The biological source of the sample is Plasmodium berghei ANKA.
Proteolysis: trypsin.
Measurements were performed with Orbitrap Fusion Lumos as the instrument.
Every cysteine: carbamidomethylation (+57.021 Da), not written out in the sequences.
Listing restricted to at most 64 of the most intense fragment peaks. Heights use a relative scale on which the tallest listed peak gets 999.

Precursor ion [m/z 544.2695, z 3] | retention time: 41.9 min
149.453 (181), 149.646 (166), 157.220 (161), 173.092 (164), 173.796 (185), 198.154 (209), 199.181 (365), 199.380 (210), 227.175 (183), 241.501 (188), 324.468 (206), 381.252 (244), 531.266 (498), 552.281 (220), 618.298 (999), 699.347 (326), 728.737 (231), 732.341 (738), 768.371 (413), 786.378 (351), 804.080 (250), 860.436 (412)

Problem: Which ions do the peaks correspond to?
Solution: 531.27 is y5 | 618.30 is y6 | 732.34 is y7 | 173.09 is b2 | 552.28 is b5 | 699.35 is b6 | 786.38 is b7 | 768.37 is b7-H2O

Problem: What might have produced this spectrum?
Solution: TAIHEFSLNSGNQGR
Chance of being right: 99%

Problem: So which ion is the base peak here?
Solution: Identity of m/z 618.298: y6 - the last 6 residues (SGNQGR), charge 1+.

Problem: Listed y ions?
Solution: y5, y6 and y7.

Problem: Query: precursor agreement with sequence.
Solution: The calculated m/z is 544.2693, so the error is +0.5 ppm.

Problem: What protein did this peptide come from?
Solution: Ubiquitin specific protease, putative (PBANKA_0416800, A0A509AHY2), residues 615 to 629.